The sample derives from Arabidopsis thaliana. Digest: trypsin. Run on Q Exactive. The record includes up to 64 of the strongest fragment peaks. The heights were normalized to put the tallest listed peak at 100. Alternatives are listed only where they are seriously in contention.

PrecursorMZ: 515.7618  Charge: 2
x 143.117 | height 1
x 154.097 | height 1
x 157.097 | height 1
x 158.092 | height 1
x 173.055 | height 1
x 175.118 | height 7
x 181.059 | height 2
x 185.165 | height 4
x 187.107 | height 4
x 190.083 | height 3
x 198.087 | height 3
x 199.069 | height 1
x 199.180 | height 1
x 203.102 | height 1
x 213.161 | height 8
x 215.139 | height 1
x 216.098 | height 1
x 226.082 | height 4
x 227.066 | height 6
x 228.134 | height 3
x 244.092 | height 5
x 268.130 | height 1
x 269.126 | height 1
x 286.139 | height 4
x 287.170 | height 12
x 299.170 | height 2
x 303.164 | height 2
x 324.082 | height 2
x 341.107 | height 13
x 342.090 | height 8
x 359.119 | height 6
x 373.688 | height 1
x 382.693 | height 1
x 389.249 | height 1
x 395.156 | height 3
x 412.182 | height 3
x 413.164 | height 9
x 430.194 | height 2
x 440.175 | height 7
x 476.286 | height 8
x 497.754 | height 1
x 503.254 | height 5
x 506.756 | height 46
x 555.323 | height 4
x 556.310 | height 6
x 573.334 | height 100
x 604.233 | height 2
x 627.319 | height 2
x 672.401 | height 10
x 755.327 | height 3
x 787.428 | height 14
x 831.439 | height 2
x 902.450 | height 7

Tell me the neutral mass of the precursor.
The expression (m/z − 1.00728) × 2 evaluates to 1029.509 Da.

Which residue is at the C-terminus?
Arginine, i.e. R.

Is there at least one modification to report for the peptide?
None to report.

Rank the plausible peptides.
QDDVPSTLR (0.99)

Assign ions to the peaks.
y1-NH3 158.092, y1 175.118, TL internal 215.139, a2 216.098, b2-H2O 226.082, b2-NH3 227.066, b2 244.092, PST-H2O internal 268.130, PST internal 286.139, y5^2 287.170, b3-H2O 341.107, b3-NH3 342.090, b3 359.119, y3 389.249, b4-H2O 440.175, y4 476.286, p-H2O^2 506.756, y5-H2O 555.323, y5-NH3 556.310, y5 573.334, y6 672.401, y7 787.428, y8 902.450

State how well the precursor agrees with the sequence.
Expected m/z 515.7618; deviation 0.0 ppm.

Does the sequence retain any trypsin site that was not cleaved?
The peptide contains none.

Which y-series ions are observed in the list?
y1, y3, y4, y5, y6, y7 and y8.